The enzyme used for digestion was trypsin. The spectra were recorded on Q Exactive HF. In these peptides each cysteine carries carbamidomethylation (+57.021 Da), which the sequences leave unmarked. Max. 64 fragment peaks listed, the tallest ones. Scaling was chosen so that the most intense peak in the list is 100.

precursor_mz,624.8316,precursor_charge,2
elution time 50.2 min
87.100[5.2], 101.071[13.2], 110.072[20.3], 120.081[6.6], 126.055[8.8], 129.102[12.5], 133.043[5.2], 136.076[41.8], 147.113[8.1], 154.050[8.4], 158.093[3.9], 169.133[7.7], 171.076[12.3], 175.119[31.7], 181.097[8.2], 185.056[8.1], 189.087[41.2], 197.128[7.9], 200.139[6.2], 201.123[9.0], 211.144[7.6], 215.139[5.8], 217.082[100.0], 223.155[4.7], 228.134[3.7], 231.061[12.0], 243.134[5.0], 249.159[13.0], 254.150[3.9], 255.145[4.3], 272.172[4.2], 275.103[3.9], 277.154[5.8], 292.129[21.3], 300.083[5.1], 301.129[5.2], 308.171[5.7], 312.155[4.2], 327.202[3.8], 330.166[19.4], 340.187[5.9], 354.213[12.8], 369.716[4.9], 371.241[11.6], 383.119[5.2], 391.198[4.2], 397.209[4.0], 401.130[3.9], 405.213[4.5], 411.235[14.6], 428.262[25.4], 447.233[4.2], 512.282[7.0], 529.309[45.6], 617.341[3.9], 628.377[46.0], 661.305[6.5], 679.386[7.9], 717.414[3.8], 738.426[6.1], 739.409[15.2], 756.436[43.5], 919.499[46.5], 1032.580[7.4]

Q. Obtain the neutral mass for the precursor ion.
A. Applying (m/z − 1.00728) × 2 yields 1247.649 Da.

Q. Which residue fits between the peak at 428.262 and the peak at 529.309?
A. Observed difference: 101.047. Matching residue: threonine (T). Residue mass: 101.048.

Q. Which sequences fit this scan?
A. SEIYQVTGPVR - 0.99

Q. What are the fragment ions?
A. 101.071 = immonium Q; 136.076 = immonium Y; 158.093 = y1-NH3; 169.133 = PV-CO internal; 175.119 = y1; 189.087 = a2; 197.128 = PV internal; 200.139 = QV-CO internal; 201.123 = VT internal; 215.139 = EI-CO internal; 217.082 = b2; 228.134 = QV internal; 243.134 = EI internal; 249.159 = IY-CO internal; 254.150 = GPV internal; 277.154 = IY internal; 292.129 = YQ internal; 312.155 = b3-H2O; 330.166 = b3; 354.213 = y3-NH3; 369.716 = y7-H2O 2+; 371.241 = y3; 391.198 = YQV internal; 405.213 = IYQ internal; 411.235 = y4-NH3; 428.262 = y4; 512.282 = y5-NH3; 529.309 = y5; 628.377 = y6; 738.426 = y7-H2O; 739.409 = y7-NH3; 756.436 = y7; 919.499 = y8; 1032.580 = y9

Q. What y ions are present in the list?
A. y1, y3, y4, y5, y6, y7, y8 and y9.

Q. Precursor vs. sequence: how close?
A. The calculated m/z is 624.8328, so the error is -1.9 ppm.

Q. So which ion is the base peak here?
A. m/z 217.082 corresponds to b2, i.e. the first 2 residues (SE), charge 1+.

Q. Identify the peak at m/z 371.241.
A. You are looking at y3 at m/z 371.241, which corresponds to the last 3 residues (PVR), charge 1+.